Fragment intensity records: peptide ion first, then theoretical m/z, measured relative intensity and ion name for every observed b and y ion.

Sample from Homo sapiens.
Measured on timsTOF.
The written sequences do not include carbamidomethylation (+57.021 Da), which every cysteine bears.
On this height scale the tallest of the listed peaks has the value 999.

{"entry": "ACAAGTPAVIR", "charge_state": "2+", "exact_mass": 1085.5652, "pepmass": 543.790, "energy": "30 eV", "moz": [855.505, 713.430, 656.409, 232.075, 532.218, 555.361, 387.271, 303.112, 374.149, 784.468], "intensity": [999, 985, 534, 482, 350, 313, 265, 224, 163, 102], "ion": ["y9", "y7", "y6", "b2", "b6", "y5", "y3", "b3", "b4", "y8"]}

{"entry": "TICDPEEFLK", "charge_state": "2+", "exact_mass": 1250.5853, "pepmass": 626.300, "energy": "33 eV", "moz": [762.403, 1037.461, 877.430, 375.170, 536.308, 260.197, 587.249, 407.265, 1150.545, 665.350, 992.403], "intensity": [999, 618, 447, 333, 238, 209, 192, 177, 177, 173, 173], "ion": ["y6", "y8", "y7", "b3", "y4", "y2", "b5", "y3", "y9", "y5", "b8"]}

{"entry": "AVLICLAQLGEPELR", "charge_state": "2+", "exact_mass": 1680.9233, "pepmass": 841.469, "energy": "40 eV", "moz": [700.362, 514.298, 284.197, 941.505, 813.446, 1285.657, 670.396, 1012.542, 397.281, 741.433, 557.312, 869.491, 982.575, 643.341, 1125.626, 288.203, 1398.741, 1039.597, 1168.639, 1511.825], "intensity": [999, 935, 403, 345, 310, 287, 277, 248, 228, 195, 162, 152, 143, 130, 124, 115, 70, 55, 55, 45], "ion": ["y6", "y4", "b3", "y8", "y7", "y11", "b6", "y9", "b4", "b7", "b5", "b8", "b9", "y5", "y10", "y2", "y12", "b10", "b11", "y13"]}

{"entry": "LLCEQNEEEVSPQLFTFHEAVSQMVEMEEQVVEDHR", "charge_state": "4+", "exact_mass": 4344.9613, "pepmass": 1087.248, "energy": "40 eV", "moz": [1016.435, 570.768, 1141.512, 1331.578, 882.443, 1166.034, 758.350, 1244.546], "intensity": [999, 903, 703, 616, 567, 496, 416, 216], "ion": ["b8", "y9++", "y19++", "b11", "y7", "b19++", "b6", "b10"]}

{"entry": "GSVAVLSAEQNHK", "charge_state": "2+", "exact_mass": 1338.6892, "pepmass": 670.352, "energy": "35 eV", "moz": [315.166, 655.316, 813.385, 527.319, 726.353, 414.235, 926.469, 284.172, 244.129, 526.273, 1025.537, 614.351, 1193.591, 398.215, 1096.575], "intensity": [999, 587, 514, 390, 386, 341, 338, 313, 297, 274, 252, 185, 160, 102, 80], "ion": ["b4", "y5", "y7", "b6", "y6", "b5", "y8", "y2", "b3", "y4", "y9", "b7", "b12", "y3", "y10"]}

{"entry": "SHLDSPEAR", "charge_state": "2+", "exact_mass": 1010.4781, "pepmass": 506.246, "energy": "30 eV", "moz": [787.394, 674.310, 559.283, 338.182, 225.098, 453.209, 540.241, 766.337, 246.156, 472.251], "intensity": [999, 811, 723, 304, 297, 269, 203, 153, 130, 104], "ion": ["y7", "y6", "y5", "b3", "b2", "b4", "b5", "b7", "y2", "y4"]}

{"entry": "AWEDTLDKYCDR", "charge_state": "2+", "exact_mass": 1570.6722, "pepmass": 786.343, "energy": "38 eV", "moz": [1185.521, 613.240, 1314.563, 741.335, 716.325, 856.362, 969.446, 1070.494], "intensity": [999, 909, 833, 768, 653, 602, 551, 512], "ion": ["y9", "y4", "y10", "y5", "b6", "y6", "y7", "y8"]}

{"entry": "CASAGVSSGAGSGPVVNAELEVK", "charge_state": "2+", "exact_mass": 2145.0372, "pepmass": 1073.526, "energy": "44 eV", "moz": [848.357, 546.234, 319.107, 901.499, 688.388, 802.430], "intensity": [999, 863, 760, 693, 522, 443], "ion": ["b10", "b6", "b3", "y8", "y6", "y7"]}

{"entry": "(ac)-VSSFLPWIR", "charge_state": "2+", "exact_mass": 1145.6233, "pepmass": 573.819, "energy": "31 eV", "moz": [571.335, 1005.552, 831.488, 972.519, 474.282, 316.150, 684.419, 229.118, 576.303, 463.219, 918.520], "intensity": [999, 503, 469, 458, 423, 389, 351, 320, 305, 263, 195], "ion": ["y4", "y8", "y6", "b8", "y3", "b3", "y5", "b2", "b5", "b4", "y7"]}